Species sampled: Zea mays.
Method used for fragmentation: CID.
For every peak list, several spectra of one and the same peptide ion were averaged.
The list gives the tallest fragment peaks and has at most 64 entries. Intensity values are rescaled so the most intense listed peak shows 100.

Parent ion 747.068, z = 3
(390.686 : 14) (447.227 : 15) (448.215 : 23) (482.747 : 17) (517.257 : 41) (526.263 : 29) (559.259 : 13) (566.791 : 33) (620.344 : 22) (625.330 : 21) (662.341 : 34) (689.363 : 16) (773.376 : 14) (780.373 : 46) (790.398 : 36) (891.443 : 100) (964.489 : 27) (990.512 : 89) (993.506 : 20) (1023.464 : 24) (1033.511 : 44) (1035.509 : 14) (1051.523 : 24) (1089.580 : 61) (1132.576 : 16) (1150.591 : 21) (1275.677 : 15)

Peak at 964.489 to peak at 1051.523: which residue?
The spacing of 87.034 matches serine (S), whose residue mass is 87.032.

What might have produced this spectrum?
LVHGNVC(cam)LASVVVTQTLDWK (prob. 0.99)

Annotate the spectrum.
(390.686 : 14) [b7++] (447.227 : 15) [b8++] (448.215 : 23) [y3] (482.747 : 17) [b9++] (517.257 : 41) [b10-H2O++] (526.263 : 29) [b10++] (559.259 : 13) [?] (566.791 : 33) [b11-H2O++] (620.344 : 22) [b6] (625.330 : 21) [b12++] (662.341 : 34) [y5] (689.363 : 16) [?] (773.376 : 14) [y6-NH3] (780.373 : 46) [b7] (790.398 : 36) [y6] (891.443 : 100) [y7] (964.489 : 27) [b9] (990.512 : 89) [y8] (993.506 : 20) [?] (1023.464 : 24) [?] (1033.511 : 44) [b10-H2O] (1035.509 : 14) [?] (1051.523 : 24) [b10] (1089.580 : 61) [y9] (1132.576 : 16) [b11-H2O] (1150.591 : 21) [b11] (1275.677 : 15) [y11]

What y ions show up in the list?
y3, y5, y6, y7, y8, y9 and y11.

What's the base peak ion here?
The peak at m/z 891.443 comes from y7, that is, the last 7 residues (TQTLDWK), charge 1+.

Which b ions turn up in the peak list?
b6, b7, b8, b9, b10, b11 and b12.

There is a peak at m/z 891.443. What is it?
The ion y7 gives the peak at m/z 891.443; it corresponds to the last 7 residues (TQTLDWK), charge 1+.